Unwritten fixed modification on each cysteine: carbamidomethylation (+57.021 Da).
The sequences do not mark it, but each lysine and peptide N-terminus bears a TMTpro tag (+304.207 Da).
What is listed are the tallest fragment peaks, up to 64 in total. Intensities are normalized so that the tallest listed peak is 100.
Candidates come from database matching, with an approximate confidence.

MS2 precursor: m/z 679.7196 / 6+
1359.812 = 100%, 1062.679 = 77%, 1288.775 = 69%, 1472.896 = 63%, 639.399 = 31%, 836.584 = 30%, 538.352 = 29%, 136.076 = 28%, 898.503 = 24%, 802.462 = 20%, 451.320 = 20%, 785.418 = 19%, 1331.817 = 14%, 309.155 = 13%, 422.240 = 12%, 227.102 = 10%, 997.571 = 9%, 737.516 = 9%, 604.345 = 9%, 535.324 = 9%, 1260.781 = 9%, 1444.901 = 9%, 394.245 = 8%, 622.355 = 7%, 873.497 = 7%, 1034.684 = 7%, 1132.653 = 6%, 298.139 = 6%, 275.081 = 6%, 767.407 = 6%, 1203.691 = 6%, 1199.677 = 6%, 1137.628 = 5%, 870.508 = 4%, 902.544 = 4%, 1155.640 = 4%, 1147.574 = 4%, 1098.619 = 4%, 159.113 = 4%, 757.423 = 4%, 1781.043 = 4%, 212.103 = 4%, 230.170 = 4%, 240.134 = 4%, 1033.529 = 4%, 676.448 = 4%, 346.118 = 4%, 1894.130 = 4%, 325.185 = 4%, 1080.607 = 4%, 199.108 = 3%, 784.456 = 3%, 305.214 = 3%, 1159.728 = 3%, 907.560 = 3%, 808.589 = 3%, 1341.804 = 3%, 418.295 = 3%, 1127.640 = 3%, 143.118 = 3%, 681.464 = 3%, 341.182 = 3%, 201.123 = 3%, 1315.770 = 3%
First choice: KVPEPEAIPPNILSYLVTGISVNCAYTSK, probability 0.99
Modified residues: only the fixed ones; Molecular formula: C167[13C]21H305N37[15N]6O53S; Calculated mass: 4072.2740 Da; Error: -0.0 ppm; Share of listed intensity explained: 80%; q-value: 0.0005; Species: Rattus norvegicus; Order not fixed by the main ion series: P3-E4, P9-N11, L13-V22
Peak identities: 451.320 y1 +K | 538.352 y2 +S | 639.399 y3 +T | 802.462 y4 +Y | 873.497 y5 +A | 1033.529 y6 +C | 1147.574 y7 +N | 737.516 b1 +K | 836.584 b2 +V | 1062.679 b4 +PE | 1159.728 b5 +P | 1288.775 b6 +E | 1359.812 b7 +A | 1472.896 b8 +I | 1781.043 b11 +PPN | 1894.130 b12 +I | 784.456 y4-H2O | 1341.804 b7-H2O | 808.589 a2 | 1034.684 a4 | 1260.781 a6 | 1331.817 a7 | 1444.901 a8 | 199.108 PE-CO internal | 201.123 LS internal | 212.103 PN internal | 227.102 PE internal | 275.081 NC internal | 298.139 PEA internal | 309.155 PPN internal | 325.185 PNI internal | 346.118 NCA internal | 422.240 IPPN internal | 535.324 PPNIL internal | 622.355 PPNILS internal | 136.076 imm. Y | 305.214 cleaved tag

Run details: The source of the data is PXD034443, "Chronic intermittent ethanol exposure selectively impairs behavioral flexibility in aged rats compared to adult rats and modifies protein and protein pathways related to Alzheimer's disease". The sample is from Rattus norvegicus. Digestion of the proteins employed trypsin. Acquired on Q Exactive HF.